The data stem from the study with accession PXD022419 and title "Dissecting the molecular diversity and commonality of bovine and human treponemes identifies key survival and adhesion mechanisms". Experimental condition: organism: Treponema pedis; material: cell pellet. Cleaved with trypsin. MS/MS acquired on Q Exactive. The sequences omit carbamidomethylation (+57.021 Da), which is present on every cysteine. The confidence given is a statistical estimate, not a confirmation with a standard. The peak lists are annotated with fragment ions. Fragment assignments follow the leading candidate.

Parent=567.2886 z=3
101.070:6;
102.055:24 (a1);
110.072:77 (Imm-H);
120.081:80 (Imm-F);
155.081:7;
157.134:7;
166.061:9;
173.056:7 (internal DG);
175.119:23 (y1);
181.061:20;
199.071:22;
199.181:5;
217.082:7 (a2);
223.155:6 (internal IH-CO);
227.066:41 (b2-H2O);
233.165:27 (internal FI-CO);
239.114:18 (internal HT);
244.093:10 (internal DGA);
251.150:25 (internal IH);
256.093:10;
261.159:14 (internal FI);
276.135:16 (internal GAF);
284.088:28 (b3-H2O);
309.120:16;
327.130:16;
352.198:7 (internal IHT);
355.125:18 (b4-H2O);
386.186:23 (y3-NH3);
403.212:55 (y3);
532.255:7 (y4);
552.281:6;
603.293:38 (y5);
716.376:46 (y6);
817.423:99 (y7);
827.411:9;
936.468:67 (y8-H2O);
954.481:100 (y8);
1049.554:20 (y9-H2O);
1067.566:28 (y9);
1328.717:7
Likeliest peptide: EDGAFIIHTLAEPMR (99%)
Formula: C75H118N20O23S; Theoretical neutral mass: 1698.8399 Da; Mass error: +2.4 ppm; Matched intensity: 87%; Bond coverage: 8 of 14; From protein: Na+/H+ antiporter NhaC (TPE_1010, S6A3F2); Protein positions: 160-174; Measured neutral mass: 1698.844 Da; Order not shown by the fragments: E1-I6, P13-M14